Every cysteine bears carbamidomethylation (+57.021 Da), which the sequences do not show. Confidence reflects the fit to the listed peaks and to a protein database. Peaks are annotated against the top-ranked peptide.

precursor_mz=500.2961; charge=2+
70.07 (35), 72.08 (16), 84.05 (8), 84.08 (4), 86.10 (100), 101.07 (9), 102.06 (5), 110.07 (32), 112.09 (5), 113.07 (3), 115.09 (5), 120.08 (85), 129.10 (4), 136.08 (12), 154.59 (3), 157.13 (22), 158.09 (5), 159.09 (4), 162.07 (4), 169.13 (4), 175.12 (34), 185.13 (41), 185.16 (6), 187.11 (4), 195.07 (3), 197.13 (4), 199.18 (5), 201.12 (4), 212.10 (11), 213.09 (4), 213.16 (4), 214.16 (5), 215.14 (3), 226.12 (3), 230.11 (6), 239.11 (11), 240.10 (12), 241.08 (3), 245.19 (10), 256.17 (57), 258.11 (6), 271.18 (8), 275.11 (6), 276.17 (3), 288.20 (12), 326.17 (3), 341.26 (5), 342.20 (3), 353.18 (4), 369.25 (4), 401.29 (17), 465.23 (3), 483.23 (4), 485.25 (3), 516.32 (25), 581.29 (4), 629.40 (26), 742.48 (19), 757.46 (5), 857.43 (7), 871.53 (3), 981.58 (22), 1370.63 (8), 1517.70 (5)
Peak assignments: y1 = 175.12 | y2 = 288.20 | y3 = 401.29 | y4 = 516.32 | y5 = 629.40 | y6 = 742.48 | y7 = 871.53 | b2 = 258.11 | y1-NH3 = 158.09 | y2-NH3 = 271.18 | b2-H2O = 240.10 | b2-NH3 = 241.08 | b3-H2O = 353.18 | b5-H2O = 581.29 | a1 = 101.07 | a2 = 230.11 | IID internal = 342.20 | imm(E-H2O) = 84.05 | imm(L/I) = 86.10 | imm(E) = 102.06 | imm(R-NH3) = 112.09
Peptide call: QEIIDLIR (confident, 99%)
Formula: C44H78N12O14 | Precursor error: +1.6 ppm | Matched intensity: 39% | Protein: Cyclic dehypoxanthine futalosine synthase (mqnE2, A0ABY3Z4A0) | Residues: 337-344 | Organism: Streptomyces rimosus | Measured neutral mass: 998.578 Da | Order not fixed by the main ion series: none

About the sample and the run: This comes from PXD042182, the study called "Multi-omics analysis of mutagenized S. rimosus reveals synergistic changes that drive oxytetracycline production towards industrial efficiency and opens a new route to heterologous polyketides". Organism of origin: Streptomyces rimosus subsp. rimosus. Recorded for this sample: material: cells. Digestion protease: trypsin. Data acquired on Q Exactive HF. Fragment m/z values are singly charged equivalents where a charge could be assigned, and as recorded otherwise.